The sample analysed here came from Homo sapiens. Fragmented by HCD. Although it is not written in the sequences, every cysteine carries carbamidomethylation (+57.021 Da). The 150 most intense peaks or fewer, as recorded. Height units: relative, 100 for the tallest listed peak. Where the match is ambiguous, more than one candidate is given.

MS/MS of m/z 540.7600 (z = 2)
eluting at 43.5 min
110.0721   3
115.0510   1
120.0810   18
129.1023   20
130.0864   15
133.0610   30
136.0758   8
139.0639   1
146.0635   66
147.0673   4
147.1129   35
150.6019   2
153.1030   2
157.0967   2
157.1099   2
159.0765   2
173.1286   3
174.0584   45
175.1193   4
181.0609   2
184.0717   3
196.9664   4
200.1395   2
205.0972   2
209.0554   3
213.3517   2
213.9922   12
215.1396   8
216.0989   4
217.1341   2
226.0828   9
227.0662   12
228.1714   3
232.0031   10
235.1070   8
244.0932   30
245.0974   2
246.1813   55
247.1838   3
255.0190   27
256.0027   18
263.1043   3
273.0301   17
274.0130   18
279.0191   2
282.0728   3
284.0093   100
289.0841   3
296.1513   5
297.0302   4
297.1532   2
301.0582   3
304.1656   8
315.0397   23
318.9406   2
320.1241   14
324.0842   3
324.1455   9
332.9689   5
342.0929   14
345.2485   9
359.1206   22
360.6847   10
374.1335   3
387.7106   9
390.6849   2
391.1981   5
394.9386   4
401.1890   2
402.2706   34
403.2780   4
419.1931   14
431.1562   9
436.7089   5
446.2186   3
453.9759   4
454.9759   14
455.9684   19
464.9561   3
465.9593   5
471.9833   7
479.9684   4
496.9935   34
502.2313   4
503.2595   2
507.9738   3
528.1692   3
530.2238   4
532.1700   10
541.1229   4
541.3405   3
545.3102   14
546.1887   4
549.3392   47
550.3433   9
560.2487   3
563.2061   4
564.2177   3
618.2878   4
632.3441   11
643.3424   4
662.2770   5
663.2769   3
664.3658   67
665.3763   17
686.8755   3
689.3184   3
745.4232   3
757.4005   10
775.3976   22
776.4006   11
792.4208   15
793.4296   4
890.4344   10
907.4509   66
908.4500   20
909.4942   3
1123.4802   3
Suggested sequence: (+42.01)-MDQDFGVVK [90%]
Elemental formula: C47H73N11O16S
Calculated monoisotopic mass: 1079.4957 Da
Share of listed intensity explained: 52%
Bond coverage: 8 of 8
Measured neutral mass: 1079.505 Da
Order taken from the database: none
Matched peaks: 120.0810: imm F, 129.1023: y1-H2O, 130.0864: y1-NH3, 146.0635: a1, 147.0673: a1 isotope, 147.1129: y1, 157.0967: int. GV, 174.0584: b1, 205.0972: int. FG, 216.0989: int. DQ-CO, 228.1714: y2-H2O, 235.1070: int. DF-CO, 244.0932: int. DQ, 245.0974: int. DQ isotope, 246.1813: y2, 247.1838: y2 isotope, 263.1043: int. DF, 289.0841: b2, 304.1656: int. FGV, 320.1241: int. DFG, 345.2485: y3, 359.1206: int. DQD, 387.7106: y7-H2O 2+, 402.2706: y4, 403.2780: y4 isotope, 419.1931: int. DFGV, 532.1700: b4, 549.3392: y5, 550.3433: y5 isotope, 664.3658: y6, 775.3976: y7-NH3, 776.4006: y7-NH3 isotope, 792.4208: y7, 793.4296: y7 isotope, 907.4509: y8, 908.4500: y8 isotope